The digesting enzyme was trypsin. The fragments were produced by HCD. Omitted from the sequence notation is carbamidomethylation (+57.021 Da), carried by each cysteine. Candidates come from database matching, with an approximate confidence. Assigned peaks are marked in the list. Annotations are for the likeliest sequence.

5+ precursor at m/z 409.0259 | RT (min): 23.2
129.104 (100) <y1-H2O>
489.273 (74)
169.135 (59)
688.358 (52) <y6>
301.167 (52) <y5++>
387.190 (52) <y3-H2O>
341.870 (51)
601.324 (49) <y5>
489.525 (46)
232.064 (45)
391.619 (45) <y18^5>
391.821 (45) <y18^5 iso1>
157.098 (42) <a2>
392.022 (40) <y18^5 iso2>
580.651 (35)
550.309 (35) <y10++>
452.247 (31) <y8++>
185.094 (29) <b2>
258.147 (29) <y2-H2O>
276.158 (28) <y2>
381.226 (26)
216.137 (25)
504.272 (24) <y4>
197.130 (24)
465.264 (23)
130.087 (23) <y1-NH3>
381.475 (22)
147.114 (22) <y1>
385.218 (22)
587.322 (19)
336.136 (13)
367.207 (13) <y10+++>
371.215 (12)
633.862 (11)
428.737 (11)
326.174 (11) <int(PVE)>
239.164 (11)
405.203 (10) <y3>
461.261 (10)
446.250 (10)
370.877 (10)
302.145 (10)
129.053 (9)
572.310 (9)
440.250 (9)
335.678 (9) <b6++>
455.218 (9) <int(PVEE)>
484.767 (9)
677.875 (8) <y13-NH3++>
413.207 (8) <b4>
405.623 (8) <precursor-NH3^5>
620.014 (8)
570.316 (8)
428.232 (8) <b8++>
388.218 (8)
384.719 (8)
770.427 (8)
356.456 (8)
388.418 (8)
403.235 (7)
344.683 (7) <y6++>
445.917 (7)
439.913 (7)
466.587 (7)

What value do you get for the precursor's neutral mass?
2040.093 Da, calculated as (m/z − 1.00728) × 5.

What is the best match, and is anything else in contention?
SPVEEKGKSPVSKSPVEEK
Estimated probability: 99%
Lower-ranked matches: nothing close